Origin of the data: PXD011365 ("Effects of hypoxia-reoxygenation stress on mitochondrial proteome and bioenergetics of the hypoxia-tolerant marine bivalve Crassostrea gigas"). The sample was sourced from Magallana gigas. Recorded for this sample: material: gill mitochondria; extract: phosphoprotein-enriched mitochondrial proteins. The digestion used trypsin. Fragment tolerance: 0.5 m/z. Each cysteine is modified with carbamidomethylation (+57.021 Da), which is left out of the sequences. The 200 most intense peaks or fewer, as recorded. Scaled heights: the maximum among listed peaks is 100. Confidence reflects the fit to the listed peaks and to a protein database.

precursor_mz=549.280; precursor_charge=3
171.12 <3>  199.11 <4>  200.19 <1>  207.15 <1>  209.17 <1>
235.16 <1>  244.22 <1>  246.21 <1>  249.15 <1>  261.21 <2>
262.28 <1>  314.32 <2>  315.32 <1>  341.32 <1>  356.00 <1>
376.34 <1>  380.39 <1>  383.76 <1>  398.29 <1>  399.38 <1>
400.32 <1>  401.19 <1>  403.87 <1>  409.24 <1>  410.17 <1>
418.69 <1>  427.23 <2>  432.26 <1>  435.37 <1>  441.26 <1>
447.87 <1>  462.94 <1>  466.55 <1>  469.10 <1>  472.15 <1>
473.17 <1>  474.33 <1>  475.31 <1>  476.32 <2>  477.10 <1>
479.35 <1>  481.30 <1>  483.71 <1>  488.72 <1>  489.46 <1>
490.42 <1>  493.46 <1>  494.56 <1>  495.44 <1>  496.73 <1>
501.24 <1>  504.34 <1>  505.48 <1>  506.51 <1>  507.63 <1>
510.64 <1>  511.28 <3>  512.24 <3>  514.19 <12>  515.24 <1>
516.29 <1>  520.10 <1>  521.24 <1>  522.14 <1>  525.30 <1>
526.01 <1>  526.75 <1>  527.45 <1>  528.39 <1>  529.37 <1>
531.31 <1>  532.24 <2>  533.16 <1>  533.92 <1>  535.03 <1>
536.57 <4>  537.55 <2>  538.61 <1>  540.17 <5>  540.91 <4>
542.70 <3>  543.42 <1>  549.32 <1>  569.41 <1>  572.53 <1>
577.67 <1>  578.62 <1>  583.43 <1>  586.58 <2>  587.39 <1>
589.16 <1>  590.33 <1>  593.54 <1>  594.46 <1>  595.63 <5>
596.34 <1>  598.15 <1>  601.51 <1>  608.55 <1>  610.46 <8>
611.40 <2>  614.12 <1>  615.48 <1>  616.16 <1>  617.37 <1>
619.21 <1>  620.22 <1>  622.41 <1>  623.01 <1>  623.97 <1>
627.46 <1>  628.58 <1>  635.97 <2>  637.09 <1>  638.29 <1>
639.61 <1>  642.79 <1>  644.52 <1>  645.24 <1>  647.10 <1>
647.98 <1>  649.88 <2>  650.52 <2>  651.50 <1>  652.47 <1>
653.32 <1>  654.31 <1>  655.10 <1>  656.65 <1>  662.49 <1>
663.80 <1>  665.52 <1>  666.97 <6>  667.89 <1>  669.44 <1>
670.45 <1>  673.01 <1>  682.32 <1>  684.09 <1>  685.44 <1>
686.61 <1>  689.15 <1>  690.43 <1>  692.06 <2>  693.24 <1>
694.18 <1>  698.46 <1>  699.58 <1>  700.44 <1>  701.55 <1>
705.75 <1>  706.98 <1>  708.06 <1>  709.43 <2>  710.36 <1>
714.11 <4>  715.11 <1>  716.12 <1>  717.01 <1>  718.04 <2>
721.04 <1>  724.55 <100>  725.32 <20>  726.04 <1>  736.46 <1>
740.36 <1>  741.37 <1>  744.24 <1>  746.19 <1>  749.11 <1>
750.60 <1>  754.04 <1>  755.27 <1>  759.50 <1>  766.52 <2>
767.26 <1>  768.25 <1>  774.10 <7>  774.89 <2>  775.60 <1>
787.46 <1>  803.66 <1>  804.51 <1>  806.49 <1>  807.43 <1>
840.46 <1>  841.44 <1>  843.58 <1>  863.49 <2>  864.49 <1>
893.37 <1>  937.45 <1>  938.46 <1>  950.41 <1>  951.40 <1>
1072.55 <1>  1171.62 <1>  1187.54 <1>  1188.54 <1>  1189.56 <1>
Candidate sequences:
1. VVDLIEHMYAVDNK (very high)
Elemental formula: C73H116N18O23S; Monoisotopic mass: 1644.8181 Da; Share of listed intensity explained: 44%; Backbone bonds with an ion: 6 of 13; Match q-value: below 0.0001; Residues the ladder does not order: E6-D12, N13-K14
Annotation: 261.21 is y2; 610.46 is y10++; 666.97 is y11++; 724.55 is y12++; 774.10 is y13++; 199.11 is b2; 540.17 is b5; 171.12 is a2; 512.24 is a5